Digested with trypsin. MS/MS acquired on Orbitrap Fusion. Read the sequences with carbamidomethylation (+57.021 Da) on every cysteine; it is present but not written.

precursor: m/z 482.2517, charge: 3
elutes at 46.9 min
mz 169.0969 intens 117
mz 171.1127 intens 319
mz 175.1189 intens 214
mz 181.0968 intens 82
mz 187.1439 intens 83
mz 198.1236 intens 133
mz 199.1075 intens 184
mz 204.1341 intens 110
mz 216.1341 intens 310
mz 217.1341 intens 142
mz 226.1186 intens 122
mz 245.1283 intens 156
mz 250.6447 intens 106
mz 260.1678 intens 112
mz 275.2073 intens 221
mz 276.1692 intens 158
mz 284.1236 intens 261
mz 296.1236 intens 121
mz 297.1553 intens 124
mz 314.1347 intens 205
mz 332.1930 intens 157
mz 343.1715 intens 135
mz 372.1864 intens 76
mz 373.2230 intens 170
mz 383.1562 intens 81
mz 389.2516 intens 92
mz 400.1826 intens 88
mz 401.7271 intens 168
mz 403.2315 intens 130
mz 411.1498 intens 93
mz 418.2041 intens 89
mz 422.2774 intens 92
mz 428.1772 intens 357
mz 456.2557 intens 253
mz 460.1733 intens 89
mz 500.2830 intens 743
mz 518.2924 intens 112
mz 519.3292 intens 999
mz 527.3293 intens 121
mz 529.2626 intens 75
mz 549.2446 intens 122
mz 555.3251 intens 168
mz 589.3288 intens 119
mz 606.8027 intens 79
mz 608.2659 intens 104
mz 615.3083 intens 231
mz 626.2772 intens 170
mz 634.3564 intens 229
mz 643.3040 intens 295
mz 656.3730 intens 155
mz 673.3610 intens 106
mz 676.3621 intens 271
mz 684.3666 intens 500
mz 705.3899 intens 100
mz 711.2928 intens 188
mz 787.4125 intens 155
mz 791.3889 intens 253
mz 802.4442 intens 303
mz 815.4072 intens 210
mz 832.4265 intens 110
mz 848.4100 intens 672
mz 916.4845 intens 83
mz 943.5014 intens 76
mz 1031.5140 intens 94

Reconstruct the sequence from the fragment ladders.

The precursor sits at m/z 482.2517 with charge 3+, so the neutral mass is 1443.733 Da.

With water plus a proton (19.018) as the starting point, the y ladder from the C-terminus reads:
y2 275.2073: +256.1895 = tentatively K + K
y3 422.2774: +147.0701 = F
y4 519.3292: +97.0518 = P
y5 634.3564: +115.0272 = D
y6 705.3899: +71.0335 = A
y7 802.4442: +97.0543 = P
y8 916.4845: +114.0403 = N
y9 1031.5140: +115.0295 = D
Whole peptide (MH+) minus the last y ion: 413.23 = a stretch of undetermined residues

From the N-terminus, the b series, with one proton (1.007) as its origin:
b2 216.1341: +215.1268 = possibly K + S (order not shown)
b? 529.2626: +313.1285 = a stretch of undetermined residues
b? 643.3040: +114.0414 = N

Between the cleavages of b 216.1341 and y 1031.5140, by the precursor mass: 198.10 = possibly P + T (order not shown)

Putting the steps together: (215.1268 Da)(198.10 Da)DNPADPF(256.1895 Da). This is not a full sequence.

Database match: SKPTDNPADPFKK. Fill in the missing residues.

The gap of 215.1268 is SK, calculated 215.127.
The gap of 198.10 is PT, calculated 198.100.
The gap of 256.1895 is KK, calculated 256.190.
Its calculated mass is 1443.736 Da, and the precursor gives 1443.733.

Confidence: 99%
Peaks accounted for:
275.2073 → y2 +KK
422.2774 → y3 +F
519.3292 → y4 +P
260.1678 → y4++
634.3564 → y5 +D
705.3899 → y6 +A
802.4442 → y7 +P
401.7271 → y7++
916.4845 → y8 +N
1031.5140 → y9 +D
615.3083 → y11++ +PT
216.1341 → b2 +SK
529.2626 → b5 +PTD
643.3040 → b6 +N
606.8027 → y11-NH3++
198.1236 → b2-H2O
199.1075 → b2-NH3
626.2772 → b6-NH3
284.1236 → internal-PAD
296.1236 → internal-PTD-H2O
314.1347 → internal-PTD
373.2230 → internal-PFK
428.1772 → internal-PTDN